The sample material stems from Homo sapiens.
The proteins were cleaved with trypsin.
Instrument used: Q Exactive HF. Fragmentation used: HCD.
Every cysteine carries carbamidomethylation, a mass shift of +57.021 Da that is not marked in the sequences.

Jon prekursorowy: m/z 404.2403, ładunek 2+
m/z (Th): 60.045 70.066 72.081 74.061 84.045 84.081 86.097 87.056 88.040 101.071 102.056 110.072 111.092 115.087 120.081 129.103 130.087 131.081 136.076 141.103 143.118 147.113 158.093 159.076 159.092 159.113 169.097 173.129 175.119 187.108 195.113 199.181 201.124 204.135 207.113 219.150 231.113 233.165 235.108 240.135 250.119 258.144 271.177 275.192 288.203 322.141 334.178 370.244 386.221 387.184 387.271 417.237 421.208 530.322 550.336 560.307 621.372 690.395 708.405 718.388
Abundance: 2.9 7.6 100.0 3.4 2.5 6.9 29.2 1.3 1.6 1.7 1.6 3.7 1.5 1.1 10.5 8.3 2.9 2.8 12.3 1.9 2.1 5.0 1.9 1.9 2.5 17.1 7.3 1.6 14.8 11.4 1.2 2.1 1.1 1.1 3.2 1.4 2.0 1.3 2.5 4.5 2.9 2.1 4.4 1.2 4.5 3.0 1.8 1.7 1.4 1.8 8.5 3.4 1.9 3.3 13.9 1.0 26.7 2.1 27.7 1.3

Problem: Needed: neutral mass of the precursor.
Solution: The neutral mass is 806.466 Da, from (m/z − 1.00728) × 2.

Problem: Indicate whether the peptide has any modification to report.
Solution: No.

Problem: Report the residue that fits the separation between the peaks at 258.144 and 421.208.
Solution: Between the peaks lies a gap of 163.064, matching tyrosine (Y), for which the residue mass is 163.063.

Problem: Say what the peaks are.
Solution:
| m/z | ion |
|---|---|
| 175.119 | y1 +R |
| 288.203 | y2 +L |
| 387.271 | y3 +V |
| 550.336 | y4 +Y |
| 621.372 | y5 +A |
| 708.405 | y6 +S |
| 187.108 | b2 +VS |
| 258.144 | b3 +A |
| 421.208 | b4 +Y |
| 158.093 | y1-NH3 |
| 271.177 | y2-NH3 |
| 370.244 | y3-NH3 |
| 690.395 | y6-H2O |
| 169.097 | b2-H2O |
| 240.135 | b3-H2O |
| 159.113 | a2 |
| 131.081 | internal SA-CO |
| 159.076 | internal SA |
| 207.113 | internal AY-CO |
| 235.108 | internal AY |
| 322.141 | internal SAY |
| 334.178 | internal AYV |
| 60.045 | Imm-S |
| 72.081 | Imm-V |
| 86.097 | Imm-L/I |
| 136.076 | Imm-Y |

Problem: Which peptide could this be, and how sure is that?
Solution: VSAYVLR
Probability: 99%

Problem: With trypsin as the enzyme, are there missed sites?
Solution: The peptide contains none.

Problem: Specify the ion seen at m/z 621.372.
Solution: The peak at m/z 621.372 is assigned to y5, which represents the last 5 residues (AYVLR), charge 1+.

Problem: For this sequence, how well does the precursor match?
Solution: With a calculated m/z of 404.2398, the error comes to +1.2 ppm.

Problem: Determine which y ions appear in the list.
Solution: y1, y2, y3, y4, y5 and y6.